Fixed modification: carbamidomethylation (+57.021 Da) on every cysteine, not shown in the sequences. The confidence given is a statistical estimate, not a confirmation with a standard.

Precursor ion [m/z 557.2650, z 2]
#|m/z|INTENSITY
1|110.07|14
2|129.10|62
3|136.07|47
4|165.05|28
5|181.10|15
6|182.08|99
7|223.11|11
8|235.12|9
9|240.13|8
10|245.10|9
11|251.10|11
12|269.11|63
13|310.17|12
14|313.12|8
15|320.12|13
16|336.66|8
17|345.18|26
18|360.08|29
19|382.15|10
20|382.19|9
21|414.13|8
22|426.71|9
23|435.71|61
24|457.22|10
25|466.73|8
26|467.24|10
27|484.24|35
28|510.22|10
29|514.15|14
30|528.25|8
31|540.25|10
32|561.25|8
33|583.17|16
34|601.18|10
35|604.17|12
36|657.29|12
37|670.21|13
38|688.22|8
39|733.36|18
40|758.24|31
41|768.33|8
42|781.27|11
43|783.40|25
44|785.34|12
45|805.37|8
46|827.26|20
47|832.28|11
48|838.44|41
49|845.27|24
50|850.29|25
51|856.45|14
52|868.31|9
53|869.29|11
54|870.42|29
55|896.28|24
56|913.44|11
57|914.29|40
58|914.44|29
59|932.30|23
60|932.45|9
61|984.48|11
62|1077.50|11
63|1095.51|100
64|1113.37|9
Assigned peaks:
182.08 y1 +Y
313.12 y2 +M
528.25 y4 +KS
657.29 y5 +E
785.34 y6 +Q
913.44 y7 +K
457.22 y7^2
984.48 y8 +A
932.45 b8
466.73 b8^2
768.33 y6-17
783.40 b7-18
914.44 b8-18
345.18 internal EKS
136.07 imm. Y
Best candidate: EAKQEKSMY
ID confidence: 99%
Calculated monoisotopic mass: 1112.5172 Da
Error: -1.6 ppm
Backbone bonds with an ion: 7 of 8
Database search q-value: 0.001
Protein match: Zinc finger protein 770 (ZNF770, Q6IQ21)
Position in protein: 119-127

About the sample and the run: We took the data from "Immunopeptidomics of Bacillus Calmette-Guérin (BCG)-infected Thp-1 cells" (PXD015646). Experimental condition: organism: Homo sapiens infected with Mycobacterium bovis BCG; strain: THP-1; material: macrophage-like cells (PMA-differentiated); treatment: infection with BCG-GFP; extract: HLA class I-bound peptides (W6/32 immunoprecipitation); fraction: pooled odd HPLC fractions. The peptides were measured without protease digestion. The measurements were made on Orbitrap Fusion Lumos.